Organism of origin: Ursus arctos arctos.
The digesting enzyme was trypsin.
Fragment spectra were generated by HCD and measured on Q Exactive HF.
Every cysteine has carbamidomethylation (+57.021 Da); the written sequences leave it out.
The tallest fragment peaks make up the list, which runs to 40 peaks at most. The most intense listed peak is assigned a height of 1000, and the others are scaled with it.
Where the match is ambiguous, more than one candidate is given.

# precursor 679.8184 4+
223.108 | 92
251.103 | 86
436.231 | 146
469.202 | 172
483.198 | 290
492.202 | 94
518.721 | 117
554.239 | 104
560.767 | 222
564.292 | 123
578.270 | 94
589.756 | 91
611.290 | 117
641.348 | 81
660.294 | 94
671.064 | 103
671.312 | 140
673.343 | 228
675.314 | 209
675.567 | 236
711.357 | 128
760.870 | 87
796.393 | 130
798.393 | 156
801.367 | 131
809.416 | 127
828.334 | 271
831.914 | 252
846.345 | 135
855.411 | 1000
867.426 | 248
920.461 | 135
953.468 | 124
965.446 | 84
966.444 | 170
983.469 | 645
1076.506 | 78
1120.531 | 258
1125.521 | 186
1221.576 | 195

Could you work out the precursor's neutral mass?
2715.244 Da, where the mass equals 4 times (m/z − 1.00728).

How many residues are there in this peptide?
Number of residues: 25.

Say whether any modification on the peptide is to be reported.
The answer is no.

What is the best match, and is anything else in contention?
EGKSEEADHAAAWLTHQGSFQGGFR (very strong)

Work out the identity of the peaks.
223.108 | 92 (?)
251.103 | 86 (?)
436.231 | 146 (y4)
469.202 | 172 (?)
483.198 | 290 (b9-H2O++)
492.202 | 94 (b9++)
518.721 | 117 (b10-H2O++)
554.239 | 104 (b11-H2O++)
560.767 | 222 (y10++)
564.292 | 123 (y5)
578.270 | 94 (?)
589.756 | 91 (b12-H2O++)
611.290 | 117 (y11++)
641.348 | 81 (?)
660.294 | 94 (?)
671.064 | 103 (?)
671.312 | 140 (?)
673.343 | 228 (?)
675.314 | 209 (parent-H2O++++)
675.567 | 236 (parent-NH3++++)
711.357 | 128 (y6)
760.870 | 87 (y13++)
796.393 | 130 (y14++)
798.393 | 156 (y7)
801.367 | 131 (y22+++)
809.416 | 127 (?)
828.334 | 271 (b8-H2O)
831.914 | 252 (y15++)
846.345 | 135 (b8)
855.411 | 1000 (y8)
867.426 | 248 (y16++)
920.461 | 135 (?)
953.468 | 124 (?)
965.446 | 84 (y9-H2O)
966.444 | 170 (y9-NH3)
983.469 | 645 (y9)
1076.506 | 78 (?)
1120.531 | 258 (y10)
1125.521 | 186 (?)
1221.576 | 195 (y11)

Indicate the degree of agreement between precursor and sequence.
The error is +0.7 ppm, given a calculated m/z of 679.8179.

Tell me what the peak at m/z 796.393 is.
The signal at m/z 796.393 is annotated y14++: the last 14 residues (AWLTHQGSFQGGFR), charge 2+.

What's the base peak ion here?
m/z 855.411, ion y8, the last 8 residues (GSFQGGFR), charge 1+.

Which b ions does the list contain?
b8 and b9.